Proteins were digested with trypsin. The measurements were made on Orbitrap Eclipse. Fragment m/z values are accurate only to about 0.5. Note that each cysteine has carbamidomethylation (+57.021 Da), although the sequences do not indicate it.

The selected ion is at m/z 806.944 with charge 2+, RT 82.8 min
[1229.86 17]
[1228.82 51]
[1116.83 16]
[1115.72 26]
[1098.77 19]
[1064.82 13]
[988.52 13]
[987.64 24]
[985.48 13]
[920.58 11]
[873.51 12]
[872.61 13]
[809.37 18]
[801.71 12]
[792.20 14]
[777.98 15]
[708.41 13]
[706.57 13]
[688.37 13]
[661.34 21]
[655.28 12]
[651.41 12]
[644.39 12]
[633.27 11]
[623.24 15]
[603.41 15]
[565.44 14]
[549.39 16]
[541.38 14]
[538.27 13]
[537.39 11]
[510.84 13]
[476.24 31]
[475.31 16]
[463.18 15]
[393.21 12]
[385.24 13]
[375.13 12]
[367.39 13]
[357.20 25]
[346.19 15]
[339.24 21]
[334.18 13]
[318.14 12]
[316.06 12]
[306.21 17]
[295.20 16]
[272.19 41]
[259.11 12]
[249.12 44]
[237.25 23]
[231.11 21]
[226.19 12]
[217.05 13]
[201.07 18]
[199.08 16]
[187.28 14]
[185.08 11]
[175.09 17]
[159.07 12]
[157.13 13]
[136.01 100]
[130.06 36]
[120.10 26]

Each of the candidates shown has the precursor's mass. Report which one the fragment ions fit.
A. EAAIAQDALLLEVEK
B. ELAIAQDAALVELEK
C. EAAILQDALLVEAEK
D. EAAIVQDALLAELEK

Option C, EAAILQDALLVEAEK. Count of matched b and y ions: 6 for A, 4 for B, 11 for C and 6 for D.

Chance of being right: 0.99
Matched peaks: 130.06 is y1-NH3 | 201.07 is b2 | 259.11 is y2-NH3 | 272.19 is b3 | 357.20 is a4 | 367.39 is b4-H2O | 385.24 is b4 | 476.24 is y4 | 688.37 is y6 | 801.71 is y7 | 872.61 is y8 | 987.64 is y9 | 988.52 is y9 M+1 | 1115.72 is y10 | 1116.83 is y10 M+1 | 1228.82 is y11 | 1229.86 is y11 M+1